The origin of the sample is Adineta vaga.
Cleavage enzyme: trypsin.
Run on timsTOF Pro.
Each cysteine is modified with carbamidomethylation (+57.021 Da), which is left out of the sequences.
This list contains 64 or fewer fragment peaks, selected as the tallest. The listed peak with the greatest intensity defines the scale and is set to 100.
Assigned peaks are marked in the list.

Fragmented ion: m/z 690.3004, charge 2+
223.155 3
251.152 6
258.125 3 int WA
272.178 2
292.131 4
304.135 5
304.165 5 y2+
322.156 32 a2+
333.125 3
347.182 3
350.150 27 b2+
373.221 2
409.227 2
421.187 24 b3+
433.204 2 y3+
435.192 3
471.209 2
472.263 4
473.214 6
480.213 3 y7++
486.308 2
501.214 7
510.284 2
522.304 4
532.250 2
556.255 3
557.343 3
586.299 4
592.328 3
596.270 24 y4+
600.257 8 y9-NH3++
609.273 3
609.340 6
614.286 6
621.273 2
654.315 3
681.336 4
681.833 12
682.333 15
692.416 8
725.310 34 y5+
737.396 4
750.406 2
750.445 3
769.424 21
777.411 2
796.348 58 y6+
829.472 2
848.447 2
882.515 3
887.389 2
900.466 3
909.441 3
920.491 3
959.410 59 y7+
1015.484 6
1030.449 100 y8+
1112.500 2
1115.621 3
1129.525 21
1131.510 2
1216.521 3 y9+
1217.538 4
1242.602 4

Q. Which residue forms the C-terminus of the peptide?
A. Arginine, R.

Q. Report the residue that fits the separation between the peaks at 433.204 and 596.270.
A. A difference of 163.066 is observed; it matches tyrosine (Y), residue mass 163.063.

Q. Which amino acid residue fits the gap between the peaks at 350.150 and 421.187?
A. The distance between the peaks is 71.037, which fits the residue mass of alanine (A), 71.037.

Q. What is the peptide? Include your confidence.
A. YWAYAEYEER
Match probability: 99%